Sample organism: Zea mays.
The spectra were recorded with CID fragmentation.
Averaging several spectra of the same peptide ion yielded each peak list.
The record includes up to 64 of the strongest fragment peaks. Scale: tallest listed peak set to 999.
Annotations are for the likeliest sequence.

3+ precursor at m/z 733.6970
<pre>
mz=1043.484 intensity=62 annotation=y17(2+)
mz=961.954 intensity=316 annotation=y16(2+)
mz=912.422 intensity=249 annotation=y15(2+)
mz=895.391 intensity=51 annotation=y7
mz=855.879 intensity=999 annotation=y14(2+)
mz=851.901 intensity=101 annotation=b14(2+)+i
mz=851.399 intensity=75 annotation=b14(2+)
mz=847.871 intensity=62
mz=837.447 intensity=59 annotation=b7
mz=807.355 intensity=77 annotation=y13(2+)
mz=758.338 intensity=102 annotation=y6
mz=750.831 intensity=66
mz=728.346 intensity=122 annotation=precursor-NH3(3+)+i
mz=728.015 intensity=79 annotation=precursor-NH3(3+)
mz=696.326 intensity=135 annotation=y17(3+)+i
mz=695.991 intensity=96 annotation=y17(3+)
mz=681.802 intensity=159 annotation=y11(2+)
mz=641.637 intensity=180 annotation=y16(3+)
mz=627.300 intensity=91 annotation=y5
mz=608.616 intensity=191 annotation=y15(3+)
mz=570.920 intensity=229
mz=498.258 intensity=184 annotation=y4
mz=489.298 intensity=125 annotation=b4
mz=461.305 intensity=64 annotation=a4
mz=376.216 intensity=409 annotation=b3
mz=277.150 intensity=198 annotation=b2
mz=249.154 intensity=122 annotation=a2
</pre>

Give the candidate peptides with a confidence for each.
1. LYVLPNHPNQQHMEPPER	high